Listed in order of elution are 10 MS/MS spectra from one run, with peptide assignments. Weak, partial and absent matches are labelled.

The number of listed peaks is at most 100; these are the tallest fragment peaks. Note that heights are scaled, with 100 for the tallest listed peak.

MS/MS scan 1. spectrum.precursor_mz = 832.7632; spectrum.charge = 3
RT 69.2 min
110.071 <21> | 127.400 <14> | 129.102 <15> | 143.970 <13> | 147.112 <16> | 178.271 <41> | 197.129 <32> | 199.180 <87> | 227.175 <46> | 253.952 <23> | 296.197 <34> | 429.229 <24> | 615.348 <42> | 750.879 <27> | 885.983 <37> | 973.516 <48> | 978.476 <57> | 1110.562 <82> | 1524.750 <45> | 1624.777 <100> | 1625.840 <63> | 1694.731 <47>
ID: LLSDLSSGVTGENIHVDSGFHAIK
Certainty: 0.90
Not ruled out: none found
Modifications: none | Formula: C109H174N30O37 | Theoretical neutral mass: 2495.2656 Da | Bonds covered: 7 of 23
Fragment ions: 110.071 (immonium H); 129.102 (y1-H2O); 147.112 (y1); 199.180 (a2); 227.175 (b2); 296.197 (b3-H2O); 429.229 (b4); 615.348 (y5); 973.516 (b10); 1110.562 (y10); 1624.777 (y15)

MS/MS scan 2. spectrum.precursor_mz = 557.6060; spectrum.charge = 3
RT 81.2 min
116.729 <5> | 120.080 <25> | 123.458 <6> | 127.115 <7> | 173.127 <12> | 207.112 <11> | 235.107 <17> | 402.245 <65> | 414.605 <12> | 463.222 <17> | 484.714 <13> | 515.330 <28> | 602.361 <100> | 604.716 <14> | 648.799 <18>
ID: FSIDFDESQSIGK[+42.0106]R
Certainty: 0.40
Not ruled out: none found
Fragment ions: 120.080 (immonium F); 207.112 (a2); 235.107 (b2); 402.245 (y3); 463.222 (b4); 515.330 (y4); 602.361 (y5)

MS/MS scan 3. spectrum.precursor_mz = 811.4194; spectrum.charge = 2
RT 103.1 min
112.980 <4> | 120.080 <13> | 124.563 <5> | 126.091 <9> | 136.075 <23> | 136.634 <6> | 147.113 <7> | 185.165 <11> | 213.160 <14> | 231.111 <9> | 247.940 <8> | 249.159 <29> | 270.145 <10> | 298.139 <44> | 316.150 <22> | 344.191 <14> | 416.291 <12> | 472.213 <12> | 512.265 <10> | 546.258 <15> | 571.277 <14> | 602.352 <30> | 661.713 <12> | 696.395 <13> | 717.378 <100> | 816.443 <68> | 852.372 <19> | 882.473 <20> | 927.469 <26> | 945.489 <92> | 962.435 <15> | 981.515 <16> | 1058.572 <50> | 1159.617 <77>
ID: DSIFTIEVDGEK[+42.0106]VK
Certainty: 0.90
Not ruled out: none found
Modifications: acetylation on K12 | Formula: C72H116N16O26 | Theoretical neutral mass: 1620.8247 Da | Bonds covered: 9 of 13
Fragment ions: 120.080 (immonium F); 126.091 (immonium K(ac)-NH3); 147.113 (y1); 298.139 (b3-H2O); 316.150 (b3); 416.291 (y3); 546.258 (b5-H2O); 602.352 (y5); 717.378 (y6); 816.443 (y7); 927.469 (y8-H2O); 945.489 (y8); 1058.572 (y9); 1159.617 (y10)

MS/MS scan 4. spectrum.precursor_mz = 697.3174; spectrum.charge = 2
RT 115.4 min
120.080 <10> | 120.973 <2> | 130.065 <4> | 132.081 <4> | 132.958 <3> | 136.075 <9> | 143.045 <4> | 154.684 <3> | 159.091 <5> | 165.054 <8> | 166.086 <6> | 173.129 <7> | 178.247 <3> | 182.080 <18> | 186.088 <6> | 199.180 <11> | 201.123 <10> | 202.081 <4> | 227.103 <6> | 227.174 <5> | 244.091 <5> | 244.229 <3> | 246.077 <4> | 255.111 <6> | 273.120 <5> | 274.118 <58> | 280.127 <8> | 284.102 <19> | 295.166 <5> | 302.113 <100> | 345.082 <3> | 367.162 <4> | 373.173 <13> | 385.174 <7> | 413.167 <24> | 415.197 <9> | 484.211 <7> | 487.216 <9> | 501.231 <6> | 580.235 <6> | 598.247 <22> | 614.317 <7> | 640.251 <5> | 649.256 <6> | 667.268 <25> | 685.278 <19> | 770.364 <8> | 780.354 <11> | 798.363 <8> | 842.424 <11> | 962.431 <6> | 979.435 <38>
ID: DWIPEGEGQSLY
Certainty: 0.60
Not ruled out: none found
Fragment ions: 136.075 (immonium Y); 159.091 (immonium W); 173.129 (SL-CO internal); 182.080 (y1); 186.088 (GQ internal); 201.123 (SL internal); 227.103 (PE internal); 244.091 (GEG internal); 255.111 (GQS-H2O internal); 273.120 (GQS internal); 274.118 (a2); 284.102 (b2-H2O); 295.166 (y2); 302.113 (b2); 413.167 (PEGE internal); 415.197 (b3); 598.247 (PEGEGQ internal); 979.435 (y9)

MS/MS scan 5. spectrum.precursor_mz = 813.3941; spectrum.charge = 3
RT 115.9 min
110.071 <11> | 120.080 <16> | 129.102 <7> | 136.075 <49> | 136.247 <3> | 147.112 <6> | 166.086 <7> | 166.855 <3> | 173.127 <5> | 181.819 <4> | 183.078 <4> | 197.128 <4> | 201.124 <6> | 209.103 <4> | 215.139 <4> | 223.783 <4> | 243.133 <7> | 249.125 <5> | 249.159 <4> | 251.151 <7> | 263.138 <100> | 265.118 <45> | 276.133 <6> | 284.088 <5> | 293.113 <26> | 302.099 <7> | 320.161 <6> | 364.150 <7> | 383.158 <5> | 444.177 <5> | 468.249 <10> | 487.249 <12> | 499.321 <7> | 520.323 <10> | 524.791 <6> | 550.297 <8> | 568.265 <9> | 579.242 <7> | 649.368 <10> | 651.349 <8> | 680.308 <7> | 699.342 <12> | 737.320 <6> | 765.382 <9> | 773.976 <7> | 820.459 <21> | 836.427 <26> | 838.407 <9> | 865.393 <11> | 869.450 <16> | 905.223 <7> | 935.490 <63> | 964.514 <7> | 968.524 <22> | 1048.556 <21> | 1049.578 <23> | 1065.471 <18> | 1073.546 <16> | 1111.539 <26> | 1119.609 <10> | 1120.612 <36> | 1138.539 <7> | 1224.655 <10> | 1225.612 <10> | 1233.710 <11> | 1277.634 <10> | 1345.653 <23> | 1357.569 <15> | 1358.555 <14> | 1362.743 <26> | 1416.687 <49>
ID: YEAEQDVHNAAEIVGIHLEGPF
Certainty: 0.90
Not ruled out: none found
Modifications: none | Formula: C109H160N28O36 | Theoretical neutral mass: 2437.1550 Da | Bonds covered: 10 of 21
Fragment ions: 110.071 (immonium H); 120.080 (immonium F); 136.075 (immonium Y); 166.086 (y1); 263.138 (y2); 265.118 (a2); 293.113 (b2); 320.161 (y3); 364.150 (b3); 579.242 (b10++); 699.342 (y6); 869.450 (y8); 968.524 (y9); 1073.546 (y20++); 1357.569 (b12)

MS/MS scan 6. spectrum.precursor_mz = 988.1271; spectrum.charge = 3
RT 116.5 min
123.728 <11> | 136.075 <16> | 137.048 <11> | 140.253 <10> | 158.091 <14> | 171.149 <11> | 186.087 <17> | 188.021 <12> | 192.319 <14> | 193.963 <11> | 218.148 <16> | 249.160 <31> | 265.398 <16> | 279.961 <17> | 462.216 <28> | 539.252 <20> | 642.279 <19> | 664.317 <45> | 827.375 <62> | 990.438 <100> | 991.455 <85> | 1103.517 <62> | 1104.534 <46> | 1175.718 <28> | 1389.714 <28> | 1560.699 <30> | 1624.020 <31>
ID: NADTDGLAGLQQM[+15.9949]AGDATLLYYTTDEAK
Certainty: 0.90
Not ruled out: none found
Modifications: oxidation on M13 | Formula: C125H196N32O49S | Theoretical neutral mass: 2961.3550 Da | Bonds covered: 7 of 27 | From protein: 1,4-dihydroxy-2-naphthoyl-CoA synthase (menB, Q99V48)
Fragment ions: 136.075 (immonium Y); 158.091 (a2); 186.087 (b2); 218.148 (y2); 462.216 (y4); 664.317 (y6); 827.375 (y7); 990.438 (y8); 1103.517 (y9)

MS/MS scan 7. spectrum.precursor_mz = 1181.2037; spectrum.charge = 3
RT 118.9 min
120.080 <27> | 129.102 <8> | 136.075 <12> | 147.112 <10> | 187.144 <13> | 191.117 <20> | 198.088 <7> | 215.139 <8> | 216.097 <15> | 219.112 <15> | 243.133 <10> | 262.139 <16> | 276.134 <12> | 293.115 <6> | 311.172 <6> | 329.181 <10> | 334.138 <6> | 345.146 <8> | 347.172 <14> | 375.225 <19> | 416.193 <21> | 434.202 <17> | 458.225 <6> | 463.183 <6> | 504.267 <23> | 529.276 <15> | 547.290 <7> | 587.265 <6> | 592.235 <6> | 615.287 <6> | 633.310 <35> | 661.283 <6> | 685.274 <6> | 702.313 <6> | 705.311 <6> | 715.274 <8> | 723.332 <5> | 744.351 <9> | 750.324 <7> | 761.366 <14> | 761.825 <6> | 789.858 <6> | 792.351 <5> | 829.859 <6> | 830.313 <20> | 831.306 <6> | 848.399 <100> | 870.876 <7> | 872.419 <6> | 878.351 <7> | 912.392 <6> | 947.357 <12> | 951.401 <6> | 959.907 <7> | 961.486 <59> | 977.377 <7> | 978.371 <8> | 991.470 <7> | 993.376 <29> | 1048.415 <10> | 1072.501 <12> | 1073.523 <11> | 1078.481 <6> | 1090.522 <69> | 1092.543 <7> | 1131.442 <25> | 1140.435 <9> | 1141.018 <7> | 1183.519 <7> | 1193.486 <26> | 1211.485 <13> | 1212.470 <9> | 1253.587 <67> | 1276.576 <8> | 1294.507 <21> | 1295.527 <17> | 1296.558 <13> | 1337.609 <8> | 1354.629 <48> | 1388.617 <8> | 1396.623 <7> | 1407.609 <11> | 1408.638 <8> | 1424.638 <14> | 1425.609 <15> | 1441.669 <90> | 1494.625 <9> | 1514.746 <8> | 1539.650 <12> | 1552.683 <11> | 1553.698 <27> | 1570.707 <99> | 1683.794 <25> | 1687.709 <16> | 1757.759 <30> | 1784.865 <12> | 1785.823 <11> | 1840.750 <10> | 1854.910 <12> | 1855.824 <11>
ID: AFQSLYN[+0.9840]GHYNQDFATIESTYELSQEELDK
Certainty: 0.80
Not ruled out: AFQSLYNGHYN[+0.9840]QDFATIESTYELSQEELDK (0.10)
From protein: ATP synthase subunit delta (atpH, P63658)
Fragment ions for the leading candidate: 120.080 (immonium F); 129.102 (y1-H2O); 136.075 (immonium Y); 147.112 (y1); 187.144 (TI-CO internal); 191.117 (a2); 198.088 (QS-H2O internal); 215.139 (TI internal); 216.097 (QS internal); 219.112 (b2); 243.133 (IE internal); 262.139 (y2); 276.134 (FQ internal); 293.115 (YE internal); 311.172 (QSL-H2O internal); 329.181 (QSL internal); 334.138 (DFA internal); 347.172 (b3); 375.225 (y3); 416.193 (b4-H2O); 434.202 (b4); 458.225 (ELSQ internal); 504.267 (y4); 529.276 (b5-H2O); 547.290 (b5); 633.310 (y5); 744.351 (y6-NH3); 761.366 (y6); 761.825 (b13-NH3++); 848.399 (y7); 870.876 (b15-NH3++); 961.486 (y8); 1072.501 (y9-H2O); 1090.522 (y9); 1253.587 (y10); 1296.558 (b11); 1337.609 (y11-NH3); 1354.629 (y11); 1396.623 (a12); 1407.609 (b12-NH3); 1424.638 (b12); 1441.669 (y12); 1539.650 (b13); 1552.683 (y13-H2O); 1553.698 (y13-NH3); 1570.707 (y13); 1683.794 (y14); 1757.759 (b15); 1784.865 (y15)

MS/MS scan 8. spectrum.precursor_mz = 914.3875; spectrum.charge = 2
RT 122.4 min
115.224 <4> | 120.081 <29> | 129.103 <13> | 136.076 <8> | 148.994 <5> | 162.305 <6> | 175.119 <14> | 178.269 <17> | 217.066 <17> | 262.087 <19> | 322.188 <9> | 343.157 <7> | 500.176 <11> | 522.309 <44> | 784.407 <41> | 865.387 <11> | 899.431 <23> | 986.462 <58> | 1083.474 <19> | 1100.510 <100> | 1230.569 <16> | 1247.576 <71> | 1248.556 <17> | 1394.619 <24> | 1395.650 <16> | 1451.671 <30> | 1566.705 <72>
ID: M[+15.9949]NN[+0.9840]GFFNSDFDSIFR
Certainty: 0.90
Not ruled out: none found
Modifications: oxidation on M1 and deamidation on N3 | Formula: C81H110N20O27S | Theoretical neutral mass: 1826.7570 Da | Bonds covered: 11 of 14 | From protein: ATP-dependent Clp protease ATP-binding subunit ClpL (clpL, Q99R88)
Fragment ions: 120.081 (immonium F); 175.119 (y1); 262.087 (b2); 322.188 (y2); 522.309 (y4); 784.407 (y6); 899.431 (y7); 986.462 (y8); 1083.474 (y9-NH3); 1100.510 (y9); 1230.569 (y10-NH3); 1247.576 (y10); 1394.619 (y11); 1451.671 (y12); 1566.705 (y13)

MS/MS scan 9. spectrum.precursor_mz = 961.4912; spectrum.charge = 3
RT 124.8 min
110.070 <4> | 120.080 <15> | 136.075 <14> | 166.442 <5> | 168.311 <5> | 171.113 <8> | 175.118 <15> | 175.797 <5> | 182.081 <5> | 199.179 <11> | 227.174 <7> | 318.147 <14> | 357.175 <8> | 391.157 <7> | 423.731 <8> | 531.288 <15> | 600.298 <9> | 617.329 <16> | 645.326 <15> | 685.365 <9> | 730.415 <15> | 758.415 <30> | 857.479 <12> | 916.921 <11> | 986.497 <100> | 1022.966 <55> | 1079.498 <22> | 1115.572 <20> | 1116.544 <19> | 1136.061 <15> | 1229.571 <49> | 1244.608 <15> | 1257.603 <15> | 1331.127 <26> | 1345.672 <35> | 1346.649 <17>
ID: IGMISE[+14.0157]IVHLEETATEEEVLNELNR
Certainty: 0.10
Not ruled out: IGMISEIVHLE[+14.0157]ETATEEEVLNELNR (0.10); IGMISEIVHLEE[+14.0157]TATEEEVLNELNR (0.10)
Fragment ions for the leading candidate: 110.070 (immonium H); 171.113 (b2); 175.118 (y1); 357.175 (LNE internal); 531.288 (y4); 617.329 (a6); 645.326 (b6); 730.415 (a7); 758.415 (b7); 857.479 (b8); 1115.572 (y9); 1244.608 (y10)

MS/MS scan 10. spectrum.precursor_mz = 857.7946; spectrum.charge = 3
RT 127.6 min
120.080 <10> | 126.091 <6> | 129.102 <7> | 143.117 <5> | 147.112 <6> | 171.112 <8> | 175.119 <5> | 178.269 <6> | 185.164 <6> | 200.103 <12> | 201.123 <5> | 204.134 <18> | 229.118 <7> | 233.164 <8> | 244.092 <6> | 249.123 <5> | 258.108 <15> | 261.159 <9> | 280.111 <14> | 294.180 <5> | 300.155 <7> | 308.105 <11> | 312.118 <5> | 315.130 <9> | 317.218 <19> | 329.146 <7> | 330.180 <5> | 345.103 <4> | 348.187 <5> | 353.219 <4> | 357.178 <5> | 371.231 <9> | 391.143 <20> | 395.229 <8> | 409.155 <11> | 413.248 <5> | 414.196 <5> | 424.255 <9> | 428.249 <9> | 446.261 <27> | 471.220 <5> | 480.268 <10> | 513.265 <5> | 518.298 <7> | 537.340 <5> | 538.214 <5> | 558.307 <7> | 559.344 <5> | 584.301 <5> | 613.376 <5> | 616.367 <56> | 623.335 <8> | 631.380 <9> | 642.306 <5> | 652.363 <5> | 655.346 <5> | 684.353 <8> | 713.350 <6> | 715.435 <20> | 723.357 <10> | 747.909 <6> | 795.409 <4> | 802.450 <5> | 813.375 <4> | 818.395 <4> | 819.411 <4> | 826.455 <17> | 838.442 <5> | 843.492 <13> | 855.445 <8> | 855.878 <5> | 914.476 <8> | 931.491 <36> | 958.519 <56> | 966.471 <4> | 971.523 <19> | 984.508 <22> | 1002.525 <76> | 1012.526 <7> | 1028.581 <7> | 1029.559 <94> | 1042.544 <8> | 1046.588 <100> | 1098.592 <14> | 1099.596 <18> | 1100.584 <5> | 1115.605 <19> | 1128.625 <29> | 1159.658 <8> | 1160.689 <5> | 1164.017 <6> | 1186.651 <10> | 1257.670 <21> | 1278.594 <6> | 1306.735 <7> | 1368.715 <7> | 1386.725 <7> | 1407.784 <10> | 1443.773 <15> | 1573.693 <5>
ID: IFSLK[+42.0106]GNEALAQEVADQVGIELGK
Certainty: 0.90
Not ruled out: none found
Modifications: acetylation on K5 | Formula: C114H187N29O38 | Theoretical neutral mass: 2570.3592 Da | Bonds covered: 20 of 23 | From protein: Ribose-phosphate pyrophosphokinase (prs, P65236)
Fragment ions: 120.080 (immonium F); 126.091 (immonium K(ac)-NH3); 129.102 (y1-H2O); 143.117 (immonium K(ac)); 147.112 (y1); 171.112 (VA internal); 200.103 (AQ internal); 201.123 (SL internal); 204.134 (y2); 229.118 (EV internal); 233.164 (a2); 244.092 (NE internal); 258.108 (QE internal); 261.159 (b2); 300.155 (EVA internal); 315.130 (NEA internal); 317.218 (y3); 329.146 (AQE internal); 330.180 (b3-H2O); 348.187 (b3); 353.219 (SLK[+42.0106]-H2O internal); 357.178 (QEV internal); 371.231 (SLK[+42.0106] internal); 413.248 (y8-H2O++); 414.196 (VADQ internal); 428.249 (y4-H2O); 446.261 (y4); 471.220 (K[+42.0106]GNE internal); 518.298 (FSLK[+42.0106] internal); 558.307 (b10++); 559.344 (y5); 613.376 (b5-H2O); 616.367 (y6); 631.380 (b5); 715.435 (y7); 802.450 (b7); 843.492 (y8); 931.491 (b8); 958.519 (y9); 984.508 (b9-H2O); 1002.525 (b9); 1012.526 (y10-NH3); 1029.559 (y10); 1098.592 (b10-NH3); 1099.596 (b10-NH3 isotope); 1115.605 (b10); 1128.625 (y11); 1186.651 (b11); 1257.670 (y12)

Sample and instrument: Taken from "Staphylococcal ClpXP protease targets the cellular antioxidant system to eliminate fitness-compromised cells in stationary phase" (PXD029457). The sample material stems from Staphylococcus aureus. Proteins were digested with trypsin. These spectra were measured on Orbitrap Fusion Lumos.